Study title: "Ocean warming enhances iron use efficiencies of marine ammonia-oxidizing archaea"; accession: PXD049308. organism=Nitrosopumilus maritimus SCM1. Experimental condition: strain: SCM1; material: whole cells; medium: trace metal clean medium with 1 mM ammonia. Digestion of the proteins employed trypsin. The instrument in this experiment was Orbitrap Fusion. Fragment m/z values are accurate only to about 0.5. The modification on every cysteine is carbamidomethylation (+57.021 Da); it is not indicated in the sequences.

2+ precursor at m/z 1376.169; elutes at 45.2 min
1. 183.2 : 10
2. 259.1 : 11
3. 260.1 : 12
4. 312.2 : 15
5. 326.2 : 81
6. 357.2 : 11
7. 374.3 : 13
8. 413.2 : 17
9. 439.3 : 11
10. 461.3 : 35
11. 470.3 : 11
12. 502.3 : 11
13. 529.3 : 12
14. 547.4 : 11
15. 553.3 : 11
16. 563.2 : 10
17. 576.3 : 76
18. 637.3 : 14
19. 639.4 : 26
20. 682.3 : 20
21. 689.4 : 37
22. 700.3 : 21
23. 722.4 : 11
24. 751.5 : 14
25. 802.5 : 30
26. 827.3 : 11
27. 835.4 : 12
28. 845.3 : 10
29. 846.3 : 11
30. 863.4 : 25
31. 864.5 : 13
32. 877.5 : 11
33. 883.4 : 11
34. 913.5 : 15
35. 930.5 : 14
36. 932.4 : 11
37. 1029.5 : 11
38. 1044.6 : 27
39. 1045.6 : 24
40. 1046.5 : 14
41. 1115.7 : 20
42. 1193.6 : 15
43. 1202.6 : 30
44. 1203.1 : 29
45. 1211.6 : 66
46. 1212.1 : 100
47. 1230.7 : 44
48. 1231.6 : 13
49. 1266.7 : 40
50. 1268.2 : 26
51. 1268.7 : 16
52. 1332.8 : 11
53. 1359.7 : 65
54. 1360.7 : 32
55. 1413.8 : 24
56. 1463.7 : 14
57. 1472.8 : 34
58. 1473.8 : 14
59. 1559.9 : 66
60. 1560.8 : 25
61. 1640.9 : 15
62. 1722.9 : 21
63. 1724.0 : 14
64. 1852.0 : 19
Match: ESLPLDSGTEYSIEDANQLIDSNLK, 99%
Calculated mass: 2750.3134 Da | Cleavages seen: 17 of 24 | Protein: 7-carboxy-7-deazaguanine synthase (queE, A9A528) | Location: 42-66 | Species: Nitrosopumilus maritimus | Measured neutral mass: 2750.323 Da
Ions assigned:
1. 183.2 : 10 = ?
2. 259.1 : 11 = ?
3. 260.1 : 12 = y2
4. 312.2 : 15 = b3-H2O
5. 326.2 : 81 = ?
6. 357.2 : 11 = y3-NH3
7. 374.3 : 13 = y3
8. 413.2 : 17 = ?
9. 439.3 : 11 = ?
10. 461.3 : 35 = y4
11. 470.3 : 11 = ?
12. 502.3 : 11 = ?
13. 529.3 : 12 = ?
14. 547.4 : 11 = ?
15. 553.3 : 11 = ?
16. 563.2 : 10 = ?
17. 576.3 : 76 = y5
18. 637.3 : 14 = b6-H2O
19. 639.4 : 26 = ?
20. 682.3 : 20 = ?
21. 689.4 : 37 = y6
22. 700.3 : 21 = ?
23. 722.4 : 11 = ?
24. 751.5 : 14 = ?
25. 802.5 : 30 = y7
26. 827.3 : 11 = ?
27. 835.4 : 12 = ?
28. 845.3 : 10 = ?
29. 846.3 : 11 = ?
30. 863.4 : 25 = ?
31. 864.5 : 13 = ?
32. 877.5 : 11 = ?
33. 883.4 : 11 = ?
34. 913.5 : 15 = y8-NH3
35. 930.5 : 14 = y8
36. 932.4 : 11 = ?
37. 1029.5 : 11 = b10
38. 1044.6 : 27 = y9
39. 1045.6 : 24 = ?
40. 1046.5 : 14 = ?
41. 1115.7 : 20 = y10
42. 1193.6 : 15 = ?
43. 1202.6 : 30 = y22-H2O²⁺
44. 1203.1 : 29 = ?
45. 1211.6 : 66 = y22²⁺
46. 1212.1 : 100 = ?
47. 1230.7 : 44 = y11
48. 1231.6 : 13 = y11 isotope
49. 1266.7 : 40 = ?
50. 1268.2 : 26 = y23²⁺
51. 1268.7 : 16 = ?
52. 1332.8 : 11 = ?
53. 1359.7 : 65 = y12
54. 1360.7 : 32 = y12 isotope
55. 1413.8 : 24 = ?
56. 1463.7 : 14 = ?
57. 1472.8 : 34 = y13
58. 1473.8 : 14 = y13 isotope
59. 1559.9 : 66 = y14
60. 1560.8 : 25 = y14 isotope
61. 1640.9 : 15 = ?
62. 1722.9 : 21 = y15
63. 1724.0 : 14 = y15 isotope
64. 1852.0 : 19 = y16